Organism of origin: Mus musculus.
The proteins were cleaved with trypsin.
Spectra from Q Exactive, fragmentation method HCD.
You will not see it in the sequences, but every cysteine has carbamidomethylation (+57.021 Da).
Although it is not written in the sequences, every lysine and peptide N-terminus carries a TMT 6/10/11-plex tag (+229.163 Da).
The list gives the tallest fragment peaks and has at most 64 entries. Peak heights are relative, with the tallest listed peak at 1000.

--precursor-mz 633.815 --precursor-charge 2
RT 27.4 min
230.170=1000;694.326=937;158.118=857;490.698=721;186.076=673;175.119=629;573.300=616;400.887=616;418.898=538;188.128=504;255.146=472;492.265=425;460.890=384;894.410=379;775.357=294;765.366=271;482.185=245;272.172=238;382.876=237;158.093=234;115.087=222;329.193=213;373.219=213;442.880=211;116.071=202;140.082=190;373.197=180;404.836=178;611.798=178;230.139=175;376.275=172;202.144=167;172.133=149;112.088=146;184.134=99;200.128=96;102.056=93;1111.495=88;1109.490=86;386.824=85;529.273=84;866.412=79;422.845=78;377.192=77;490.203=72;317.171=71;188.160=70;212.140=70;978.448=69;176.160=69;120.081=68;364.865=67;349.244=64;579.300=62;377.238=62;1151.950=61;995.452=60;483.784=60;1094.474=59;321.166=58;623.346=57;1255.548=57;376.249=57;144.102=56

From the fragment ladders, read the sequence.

Precursor (2+) at m/z 633.815: neutral mass 1265.615 Da.

With water plus a proton (19.018) as the starting point, the y ladder from the C-terminus reads:
y1 175.119: +156.101 = R
y2 272.172: +97.053 = P
y3 373.219: +101.047 = T
y5 573.300: +200.081 = a gap, perhaps A + E
y7 775.357: +202.057 = a gap, perhaps D + S
Gap between the last y ion and the whole peptide (MH+): 491.27 = a gap, perhaps D + F, after taking off the terminal +229.16

b series, read from the N-terminus, beginning at a proton (1.007):
b1 377.238: +376.231 = F with the terminal +229.16
b2 492.265: +115.027 = D
b3 579.300: +87.035 = S
b4 694.326: +115.026 = D
b5 765.366: +71.040 = A
b6 894.410: +129.044 = E
b7 995.452: +101.042 = T
How far from the last b ion to MH+ minus water? 253.16 = a gap, perhaps P + R

The match is FDSDAETPR (calculated mass 1265.609 Da).

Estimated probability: 99%
Ion assignments:
- 230.170: cleaved tag
- 694.326: b4
- 175.119: y1
- 573.300: y5
- 255.146: y2-NH3
- 492.265: b2
- 894.410: b6
- 775.357: y7
- 765.366: b5
- 272.172: y2
- 158.093: y1-NH3
- 373.219: y3
- 112.088: imm R-NH3
- 102.056: imm E
- 866.412: a6
- 120.081: imm F
- 349.244: a1
- 579.300: b3
- 377.238: b1
- 995.452: b7